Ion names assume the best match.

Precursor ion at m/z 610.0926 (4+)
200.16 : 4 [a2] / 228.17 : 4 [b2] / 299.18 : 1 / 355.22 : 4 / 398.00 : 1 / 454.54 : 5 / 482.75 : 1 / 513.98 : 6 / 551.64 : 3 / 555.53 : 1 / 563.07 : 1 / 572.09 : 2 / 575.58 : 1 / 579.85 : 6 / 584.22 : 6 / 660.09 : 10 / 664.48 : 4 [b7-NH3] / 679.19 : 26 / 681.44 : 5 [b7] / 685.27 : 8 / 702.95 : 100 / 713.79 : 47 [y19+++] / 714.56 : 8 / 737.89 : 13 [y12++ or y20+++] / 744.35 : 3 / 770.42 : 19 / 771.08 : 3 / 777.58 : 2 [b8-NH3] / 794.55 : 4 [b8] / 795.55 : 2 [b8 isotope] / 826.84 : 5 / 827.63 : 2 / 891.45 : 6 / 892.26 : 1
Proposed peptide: NLAGPVEIIGNIM(cam)EISNLLNKK 15%; or NLAGPVEIIGNIME(cam)ISNLLNKK 10%; or NLAGPVEIIGNIMEISNLLNK(cam)K 10%
The peaks do not settle the modification site.

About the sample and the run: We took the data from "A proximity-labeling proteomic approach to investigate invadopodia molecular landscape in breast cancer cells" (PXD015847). The sample analysed here came from Homo sapiens. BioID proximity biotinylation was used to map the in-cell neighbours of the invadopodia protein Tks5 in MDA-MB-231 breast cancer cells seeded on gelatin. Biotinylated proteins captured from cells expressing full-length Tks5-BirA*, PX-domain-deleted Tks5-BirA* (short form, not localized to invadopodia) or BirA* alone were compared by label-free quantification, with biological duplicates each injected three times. Conditions of this sample: strain: MDA-MB-231; material: cells; extract: avidin pulldown of biotinylated proteins. The peptides come from proteins digested with trypsin. The instrument in this experiment was LTQ Orbitrap Velos. Expect fragment mass errors of up to 0.5 m/z.